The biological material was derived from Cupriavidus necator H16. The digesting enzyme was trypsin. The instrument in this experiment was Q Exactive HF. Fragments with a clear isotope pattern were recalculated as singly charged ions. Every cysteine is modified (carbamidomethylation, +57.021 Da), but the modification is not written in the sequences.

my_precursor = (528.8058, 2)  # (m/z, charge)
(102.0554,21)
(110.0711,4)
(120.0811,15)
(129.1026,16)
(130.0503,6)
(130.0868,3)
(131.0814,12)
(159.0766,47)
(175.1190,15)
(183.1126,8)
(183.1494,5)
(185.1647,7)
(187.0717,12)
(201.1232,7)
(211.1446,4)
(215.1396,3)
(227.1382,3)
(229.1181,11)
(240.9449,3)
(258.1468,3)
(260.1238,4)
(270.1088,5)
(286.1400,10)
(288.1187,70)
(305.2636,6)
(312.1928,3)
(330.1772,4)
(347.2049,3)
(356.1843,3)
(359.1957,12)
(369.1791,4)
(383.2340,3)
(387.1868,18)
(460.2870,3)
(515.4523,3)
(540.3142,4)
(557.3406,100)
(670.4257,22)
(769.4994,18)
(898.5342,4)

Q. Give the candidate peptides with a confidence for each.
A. TGEVIPITAR
Confidence: secure, 99%
Competing matches: none

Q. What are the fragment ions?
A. imm(E) (102.0554); a2 (131.0814); b2 (159.0766); y1 (175.1190); int IP-CO (183.1494); int GE (187.0717); int EV-CO (201.1232); int IP (211.1446); int IT (215.1396); int EV (229.1181); a3 (260.1238); b3-H2O (270.1088); int GEV (286.1400); b3 (288.1187); int PIT (312.1928); y3-NH3 (330.1772); y3 (347.2049); a4 (359.1957); b4-H2O (369.1791); b4 (387.1868); y4 (460.2870); y5-NH3 (540.3142); y5 (557.3406); y6 (670.4257); y7 (769.4994); y8 (898.5342)